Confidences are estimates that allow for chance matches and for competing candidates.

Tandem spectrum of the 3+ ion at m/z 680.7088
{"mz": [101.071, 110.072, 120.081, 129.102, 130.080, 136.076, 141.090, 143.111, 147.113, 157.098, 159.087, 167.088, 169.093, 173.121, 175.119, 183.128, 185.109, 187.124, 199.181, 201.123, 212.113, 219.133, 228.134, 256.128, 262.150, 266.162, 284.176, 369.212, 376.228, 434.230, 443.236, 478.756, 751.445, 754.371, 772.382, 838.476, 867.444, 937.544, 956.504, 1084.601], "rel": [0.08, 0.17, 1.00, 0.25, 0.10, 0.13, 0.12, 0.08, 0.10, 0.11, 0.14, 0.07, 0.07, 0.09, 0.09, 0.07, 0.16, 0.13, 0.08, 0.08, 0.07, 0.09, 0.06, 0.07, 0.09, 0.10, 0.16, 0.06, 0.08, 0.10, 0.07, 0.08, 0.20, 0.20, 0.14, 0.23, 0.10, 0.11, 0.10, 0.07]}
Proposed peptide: [+57.0215]-TPLSTGGTLAFVSPSLAVHK, outside chance, 35%
Observed mass: 2039.105 Da
Fragment assignments:
110.072: imm(H)
120.081: imm(F)
129.102: y1-H2O
147.113: y1
201.123: int. LS
228.134: a2
256.128: b2
266.162: y2-H2O
369.212: b3
376.228: y7^2+
751.445: y7
754.371: b8-H2O
772.382: b8
838.476: y8
937.544: y9
956.504: b10

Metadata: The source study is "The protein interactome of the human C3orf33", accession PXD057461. Taxonomy: Homo sapiens. The sample: strain: U2OS; material: cells; genotype: stable expression of 3xFlag-tagged C3orf33; treatment: anti-Flag affinity purification; medium: DMEM high glucose with 10% FBS; extract: anti-Flag bead eluate (3xFlag peptide competition). The proteins underwent trypsin digestion. Which instrument? Q Exactive.